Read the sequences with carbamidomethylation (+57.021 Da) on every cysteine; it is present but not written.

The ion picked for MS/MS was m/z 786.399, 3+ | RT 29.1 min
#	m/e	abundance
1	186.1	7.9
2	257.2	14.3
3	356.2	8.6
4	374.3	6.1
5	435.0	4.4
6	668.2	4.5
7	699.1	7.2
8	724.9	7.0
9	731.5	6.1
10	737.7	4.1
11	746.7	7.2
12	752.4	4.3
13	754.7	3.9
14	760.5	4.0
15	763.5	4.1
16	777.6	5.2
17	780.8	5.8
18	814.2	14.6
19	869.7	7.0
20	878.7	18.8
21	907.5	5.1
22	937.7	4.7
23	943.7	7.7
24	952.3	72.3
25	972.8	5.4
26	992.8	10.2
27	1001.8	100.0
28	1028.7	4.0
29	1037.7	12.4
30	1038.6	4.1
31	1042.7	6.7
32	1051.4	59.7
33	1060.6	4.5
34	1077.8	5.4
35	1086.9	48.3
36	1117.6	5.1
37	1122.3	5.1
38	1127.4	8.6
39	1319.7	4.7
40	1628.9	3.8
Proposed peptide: NAAVVFETESRDGIHLEDAKR
Match confidence: 0.99
Modified residues: none
Molecular formula: C100H161N31O35
Calculated mass: 2356.1771 Da
Explained intensity: 78%
Cleavages seen: 11 of 20
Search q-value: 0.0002
Order taken from the database: E7-T8, S10-D12, G13-I14, H15-D18, A19-R21
What each peak is: b2 (186.1); b3 (257.2); b4 (356.2); y3 (374.3); y7^2+ (435.0); y17^3+ (668.2); y12^2+ (699.1); y19^3+ (724.9); y13^2+ (763.5); y14^2+ or b15^2+ (814.2); y15-H2O^2+ (869.7); y15^2+ (878.7); y16^2+ (952.3); b18^2+ or y17-H2O^2+ (992.8); y17^2+ (1001.8); y18^2+ (1051.4); y19-H2O^2+ (1077.8); y19^2+ (1086.9); y20^2+ (1122.3); b12 (1319.7)

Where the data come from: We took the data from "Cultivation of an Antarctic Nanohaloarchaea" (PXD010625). Recorded for this sample: run type: fraction series; organism: Candidatus Nanohaloarchaeum antarcticus with Halorubrum lacusprofundi (enrichment co-culture); material: cells (whole cell protein extract); extract: SDS-PAGE gel slice, in-gel trypsin digest; fraction: gel slice below 52 kDa. Proteins were digested with trypsin. Spectra were acquired on Orbitrap Fusion Lumos. Fragment masses are of low resolution, good to about 0.5 m/z.